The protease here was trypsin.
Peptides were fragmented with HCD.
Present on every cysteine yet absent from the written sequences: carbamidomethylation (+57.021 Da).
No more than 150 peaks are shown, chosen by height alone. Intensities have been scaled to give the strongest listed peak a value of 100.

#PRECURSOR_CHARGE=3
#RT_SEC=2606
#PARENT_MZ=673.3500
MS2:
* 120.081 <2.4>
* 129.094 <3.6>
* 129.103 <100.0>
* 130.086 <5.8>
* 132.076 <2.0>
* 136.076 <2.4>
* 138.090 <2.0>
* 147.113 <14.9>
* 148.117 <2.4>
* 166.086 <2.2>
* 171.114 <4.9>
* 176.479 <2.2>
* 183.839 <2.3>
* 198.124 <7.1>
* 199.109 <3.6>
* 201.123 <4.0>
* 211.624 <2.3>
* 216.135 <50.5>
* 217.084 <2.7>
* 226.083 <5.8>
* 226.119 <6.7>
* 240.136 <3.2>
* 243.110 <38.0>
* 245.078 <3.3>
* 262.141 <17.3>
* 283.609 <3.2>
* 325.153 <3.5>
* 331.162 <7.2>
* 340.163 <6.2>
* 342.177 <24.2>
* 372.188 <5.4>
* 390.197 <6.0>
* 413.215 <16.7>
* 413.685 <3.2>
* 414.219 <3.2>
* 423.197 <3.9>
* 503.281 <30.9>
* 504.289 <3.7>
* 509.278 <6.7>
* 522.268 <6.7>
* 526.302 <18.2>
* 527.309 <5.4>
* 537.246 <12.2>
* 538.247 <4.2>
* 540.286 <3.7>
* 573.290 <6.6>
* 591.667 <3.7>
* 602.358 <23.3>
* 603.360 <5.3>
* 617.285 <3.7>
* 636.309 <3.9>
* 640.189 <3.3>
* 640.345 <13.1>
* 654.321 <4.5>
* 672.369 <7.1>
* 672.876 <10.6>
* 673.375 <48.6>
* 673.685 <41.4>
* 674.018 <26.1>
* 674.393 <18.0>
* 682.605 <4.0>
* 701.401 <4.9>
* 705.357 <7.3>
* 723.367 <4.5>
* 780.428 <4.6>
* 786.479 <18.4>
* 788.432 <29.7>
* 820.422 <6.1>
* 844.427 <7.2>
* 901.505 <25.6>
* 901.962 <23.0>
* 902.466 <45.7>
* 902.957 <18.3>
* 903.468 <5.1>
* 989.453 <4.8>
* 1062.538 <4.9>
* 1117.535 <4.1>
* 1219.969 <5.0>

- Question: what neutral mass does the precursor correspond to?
  Neutral mass = 3 × (m/z − 1.00728) = 2017.028 Da.

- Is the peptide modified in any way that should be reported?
  Yes, the peptide has deamidation on Q7.

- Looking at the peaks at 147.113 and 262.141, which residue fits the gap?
  A residue mass of 115.027, that of aspartate (D), matches the observed gap of 115.028.

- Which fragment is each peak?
  y1 147.113
y2 262.141
y3 390.197
y4 503.281
y5 602.358
y7 786.479
y8 901.505
y13²⁺ 723.367
y15²⁺ 844.427
y16²⁺ 901.962
b2 216.135
b3 331.162
b3²⁺ 166.086
b5 573.290
b9 989.453
b10 1117.535
y1-H2O 129.103
y1-NH3 130.086
y3-H2O 372.188
b2-H2O 198.124
b2-NH3 199.109
y1 M+1 148.117
y4 M+1 504.289
y5 M+1 603.360
y16²⁺ M+1 902.466

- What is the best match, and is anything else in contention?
  SKDELSQ(+0.98)AEKDLAVLQDK (confident, 99%)